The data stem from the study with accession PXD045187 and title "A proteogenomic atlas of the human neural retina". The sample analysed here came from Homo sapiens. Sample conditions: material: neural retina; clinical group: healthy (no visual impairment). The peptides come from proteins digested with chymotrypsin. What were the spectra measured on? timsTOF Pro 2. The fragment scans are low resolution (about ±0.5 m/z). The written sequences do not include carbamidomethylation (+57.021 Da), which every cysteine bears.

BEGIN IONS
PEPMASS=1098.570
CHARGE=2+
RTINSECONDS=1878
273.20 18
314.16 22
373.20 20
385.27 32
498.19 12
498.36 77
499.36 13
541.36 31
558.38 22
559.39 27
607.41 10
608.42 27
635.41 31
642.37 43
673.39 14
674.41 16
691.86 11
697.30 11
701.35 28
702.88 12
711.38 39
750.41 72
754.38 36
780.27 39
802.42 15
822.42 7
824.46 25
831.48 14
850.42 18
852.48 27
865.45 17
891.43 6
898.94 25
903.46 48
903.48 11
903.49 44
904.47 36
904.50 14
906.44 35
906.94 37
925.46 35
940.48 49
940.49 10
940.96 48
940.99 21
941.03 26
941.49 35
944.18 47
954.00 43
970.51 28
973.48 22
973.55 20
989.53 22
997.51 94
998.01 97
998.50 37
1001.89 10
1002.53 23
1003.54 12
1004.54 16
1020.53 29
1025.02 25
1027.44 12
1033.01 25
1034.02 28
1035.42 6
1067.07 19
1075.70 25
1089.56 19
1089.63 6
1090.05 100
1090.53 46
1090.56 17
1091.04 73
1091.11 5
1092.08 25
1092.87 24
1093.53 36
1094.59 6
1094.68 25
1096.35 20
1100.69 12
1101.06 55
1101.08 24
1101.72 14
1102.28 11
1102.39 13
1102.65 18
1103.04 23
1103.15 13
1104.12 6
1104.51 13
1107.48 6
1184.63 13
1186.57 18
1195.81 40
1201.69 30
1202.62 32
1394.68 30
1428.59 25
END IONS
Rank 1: SALILHDDEVTVTEDKINAL, probability 0.99
Mods: none
Chemical formula: C95H158N24O35
Theoretical neutral mass: 2195.1321 Da
Bond coverage: 14 of 19
Measured neutral mass: 2195.125 Da
What each peak is: b(18)^2 at 997.51 | b(5) at 498.36 | b(7) at 750.41 | b(17)^2 at 940.48 | y(8) at 903.46 | precursor-NH3^2 at 1090.53 | y(16)^2 at 906.94 | b(10) at 1093.53 | b(4) at 385.27 | y(11) at 1202.62 | b(6) at 635.41 | b(13) at 1394.68 | y(9) at 1002.53 | y(5) at 558.38 | precursor-H2O^2 at 1089.56 | b(8) at 865.45 | y(7) at 802.42 | y(6) at 673.39 | b(5) 13C at 499.36 | y(11)-H2O at 1184.63 | y(9) 13C at 1003.54 | a(6) at 607.41 | b(10) 13C at 1094.59